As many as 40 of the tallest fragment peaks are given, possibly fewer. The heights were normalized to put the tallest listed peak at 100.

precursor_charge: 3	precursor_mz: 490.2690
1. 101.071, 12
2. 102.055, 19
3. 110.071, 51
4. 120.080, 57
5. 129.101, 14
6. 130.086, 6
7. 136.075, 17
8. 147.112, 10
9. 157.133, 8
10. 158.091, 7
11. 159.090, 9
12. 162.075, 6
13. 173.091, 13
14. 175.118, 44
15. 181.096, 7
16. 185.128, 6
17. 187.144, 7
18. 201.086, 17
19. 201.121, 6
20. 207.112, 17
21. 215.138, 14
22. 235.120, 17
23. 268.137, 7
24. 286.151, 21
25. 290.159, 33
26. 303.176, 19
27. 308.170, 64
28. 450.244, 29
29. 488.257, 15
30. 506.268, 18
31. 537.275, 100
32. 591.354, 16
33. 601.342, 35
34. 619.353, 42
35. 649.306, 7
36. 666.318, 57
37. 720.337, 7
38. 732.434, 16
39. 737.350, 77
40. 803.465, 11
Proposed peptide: GIHPTIIAESFQR (99%)
Elemental formula: C66H105N19O19 | Theoretical neutral mass: 1467.7834 Da | Mass error: +1.2 ppm | Share of listed intensity explained: 88% | Backbone bonds with an ion: 9 of 12 | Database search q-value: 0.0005 | Protein match: T-complex protein 1 subunit delta (DASC09_012760, A0AAV5QGW1) | Protein positions: 120-132 | Observed mass: 1467.785 Da | Order taken from the database: G1-H3, P4-T5
Interpreted peaks: Q immonium at 101.071; E immonium at 102.055; H immonium at 110.071; F immonium at 120.080; int(IA-CO) at 157.133; y1-NH3 at 158.091; int(AE-CO) at 173.091; y1 at 175.118; int(IA) at 185.128; int(TI-CO) at 187.144; int(AE) at 201.086; int(TI) at 215.138; int(HP) at 235.120; y2-NH3 at 286.151; b3-H2O at 290.159; y2 at 303.176; b3 at 308.170; y3 at 450.244; b5-H2O at 488.257; b5 at 506.268; y4 at 537.275; a6 at 591.354; b6-H2O at 601.342; b6 at 619.353; y5 at 666.318; b7 at 732.434; y6 at 737.350; b8 at 803.465

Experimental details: Derived from Saccharomycopsis capsularis. Cells from sporulation plates (YM agar, 25°C, 24 days) lysed and digested with LysC/trypsin using the Preomics iST kit, with or without iST column fractionation; C18 nanoLC (60 or 180 min) on Q Exactive, data-dependent top-12 HCD. Experimental condition: strain: CBS5638; material: cells; treatment: sporulation; time: 24 days; medium: YM agar. Protease: trypsin. Acquisition instrument: Q Exactive. Note that fragments of known charge are reported as if singly charged.